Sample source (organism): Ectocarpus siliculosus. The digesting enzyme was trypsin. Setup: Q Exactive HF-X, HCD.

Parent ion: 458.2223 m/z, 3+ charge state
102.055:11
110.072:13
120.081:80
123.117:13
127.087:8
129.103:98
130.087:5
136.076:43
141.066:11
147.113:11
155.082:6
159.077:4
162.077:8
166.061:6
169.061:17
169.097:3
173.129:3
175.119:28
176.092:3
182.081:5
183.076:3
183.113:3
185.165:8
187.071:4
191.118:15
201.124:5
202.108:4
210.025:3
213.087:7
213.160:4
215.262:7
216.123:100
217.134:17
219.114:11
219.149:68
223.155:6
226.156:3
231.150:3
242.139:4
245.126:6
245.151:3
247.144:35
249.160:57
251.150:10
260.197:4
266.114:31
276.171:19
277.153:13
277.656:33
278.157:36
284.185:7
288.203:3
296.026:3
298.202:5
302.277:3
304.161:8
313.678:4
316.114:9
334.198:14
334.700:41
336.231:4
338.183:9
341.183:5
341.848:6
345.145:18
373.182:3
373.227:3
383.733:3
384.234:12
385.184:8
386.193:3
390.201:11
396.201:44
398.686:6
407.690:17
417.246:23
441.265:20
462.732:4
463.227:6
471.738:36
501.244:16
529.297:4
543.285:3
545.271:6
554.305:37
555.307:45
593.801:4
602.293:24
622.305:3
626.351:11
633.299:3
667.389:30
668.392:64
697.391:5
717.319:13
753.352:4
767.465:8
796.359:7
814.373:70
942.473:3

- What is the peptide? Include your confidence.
  EGPFKPDTYRY, high, 99%

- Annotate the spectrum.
  120.081 (imm F) | 814.373 (y6+) | 396.201 (y9+++) | 136.076 (imm Y) | 471.738 (y7++) | 266.114 (b3-H2O+) | 602.293 (y4+) | 169.061 (b2-H2O+) | 407.690 (y6++) | 501.244 (y3+) | 717.319 (y5+) | 102.055 (a1+) | 338.183 (y2+) | 796.359 (y6-H2O+) | 463.227 (y7-NH3++) | 545.271 (y8++) | 398.686 (y6-H2O++) | 341.183 (internal KPD) | 182.081 (y1+) | 187.071 (b2+) | 462.732 (y7-H2O++) | 753.352 (b7-H2O+) | 159.077 (a2+) | 593.801 (y9++) | 942.473 (y7+) | 622.305 (y10++) | 633.299 (internal PDTYR)